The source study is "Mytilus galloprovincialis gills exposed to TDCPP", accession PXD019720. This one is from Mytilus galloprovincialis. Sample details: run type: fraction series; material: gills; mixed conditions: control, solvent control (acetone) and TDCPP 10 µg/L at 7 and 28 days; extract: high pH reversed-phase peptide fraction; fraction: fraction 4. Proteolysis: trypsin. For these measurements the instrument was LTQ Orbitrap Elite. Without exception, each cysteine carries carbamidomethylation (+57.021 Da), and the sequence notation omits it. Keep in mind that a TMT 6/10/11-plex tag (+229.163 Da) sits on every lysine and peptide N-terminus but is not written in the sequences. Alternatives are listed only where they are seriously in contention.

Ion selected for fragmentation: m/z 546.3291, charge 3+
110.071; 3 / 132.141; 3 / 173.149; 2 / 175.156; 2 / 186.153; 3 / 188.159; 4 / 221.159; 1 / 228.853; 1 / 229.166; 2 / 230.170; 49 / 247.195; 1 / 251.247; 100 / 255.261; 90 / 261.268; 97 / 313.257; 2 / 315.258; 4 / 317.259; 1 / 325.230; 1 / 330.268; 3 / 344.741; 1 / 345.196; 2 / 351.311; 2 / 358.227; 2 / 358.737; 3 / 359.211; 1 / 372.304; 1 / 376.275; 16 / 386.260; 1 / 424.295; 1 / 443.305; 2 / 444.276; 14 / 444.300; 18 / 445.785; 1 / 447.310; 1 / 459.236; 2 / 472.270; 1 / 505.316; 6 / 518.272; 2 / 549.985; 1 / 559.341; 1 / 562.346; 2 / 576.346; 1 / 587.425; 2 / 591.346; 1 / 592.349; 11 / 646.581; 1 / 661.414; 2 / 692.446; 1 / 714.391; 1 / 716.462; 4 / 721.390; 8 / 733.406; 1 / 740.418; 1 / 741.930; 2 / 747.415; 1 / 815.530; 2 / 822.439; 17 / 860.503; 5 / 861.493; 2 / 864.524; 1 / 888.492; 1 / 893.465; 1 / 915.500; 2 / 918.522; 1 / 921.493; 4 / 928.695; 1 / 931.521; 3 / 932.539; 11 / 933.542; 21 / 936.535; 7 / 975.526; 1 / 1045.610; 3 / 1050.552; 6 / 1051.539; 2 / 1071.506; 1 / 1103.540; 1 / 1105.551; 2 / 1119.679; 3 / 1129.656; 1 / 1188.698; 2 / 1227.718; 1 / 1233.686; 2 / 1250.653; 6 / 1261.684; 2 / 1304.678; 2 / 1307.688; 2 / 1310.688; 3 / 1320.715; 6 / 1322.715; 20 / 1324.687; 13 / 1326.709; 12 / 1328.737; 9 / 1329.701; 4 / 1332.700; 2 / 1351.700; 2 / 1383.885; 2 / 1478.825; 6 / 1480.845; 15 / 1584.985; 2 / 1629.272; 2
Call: KEVTESEK
Certainty: 90%
Could also be: none
Monoisotopic mass: 1635.9652 Da; Precursor mass error: +0.2 ppm; Share of listed intensity explained: 19%; Precursor neutral mass: 1635.965 Da
Peak assignments:
230.170 intact tag
358.737 b2^2+
376.275 y1
505.316 y2
587.425 b1
592.349 y3
716.462 b2
721.390 y4
815.530 b3
822.439 y5
921.493 y6
1045.610 b5
1050.552 y7
1261.684 b7